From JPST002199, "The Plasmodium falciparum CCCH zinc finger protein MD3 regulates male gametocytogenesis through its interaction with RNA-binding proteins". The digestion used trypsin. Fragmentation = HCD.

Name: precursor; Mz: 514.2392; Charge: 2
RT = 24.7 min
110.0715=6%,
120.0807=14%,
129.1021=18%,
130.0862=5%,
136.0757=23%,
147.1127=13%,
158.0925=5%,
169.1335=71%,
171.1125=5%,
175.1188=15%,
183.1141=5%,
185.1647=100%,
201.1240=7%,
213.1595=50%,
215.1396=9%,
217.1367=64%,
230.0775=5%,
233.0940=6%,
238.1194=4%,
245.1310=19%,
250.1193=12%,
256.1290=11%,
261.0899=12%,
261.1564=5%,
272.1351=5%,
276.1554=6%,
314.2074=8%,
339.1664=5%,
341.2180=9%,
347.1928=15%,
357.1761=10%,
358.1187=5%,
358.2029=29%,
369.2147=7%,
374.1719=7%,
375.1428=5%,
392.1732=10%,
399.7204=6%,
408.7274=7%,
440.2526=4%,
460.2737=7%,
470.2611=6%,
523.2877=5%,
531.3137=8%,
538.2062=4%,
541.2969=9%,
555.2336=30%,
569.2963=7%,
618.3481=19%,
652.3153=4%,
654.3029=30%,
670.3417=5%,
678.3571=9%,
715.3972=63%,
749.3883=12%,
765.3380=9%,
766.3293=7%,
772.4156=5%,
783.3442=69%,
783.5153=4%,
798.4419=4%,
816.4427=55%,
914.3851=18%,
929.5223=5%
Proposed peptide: LMEVYCNR (confidence 99%)
Modifications: none | Monoisotopic mass: 1026.4627 Da | Precursor mass error: +1.1 ppm | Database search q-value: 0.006 | Precursor neutral mass: 1026.464 Da
Fragment matches: [(136.0757, "Y immonium"), (158.0925, "y1-NH3"), (175.1188, "y1"), (217.1367, "a2"), (245.1310, "b2"), (272.1351, "y2-NH3"), (374.1719, "b3"), (375.1428, "y3-NH3"), (392.1732, "y3"), (538.2062, "y4-NH3"), (555.2336, "y4"), (654.3029, "y5"), (765.3380, "y6-H2O"), (783.3442, "y6"), (914.3851, "y7")]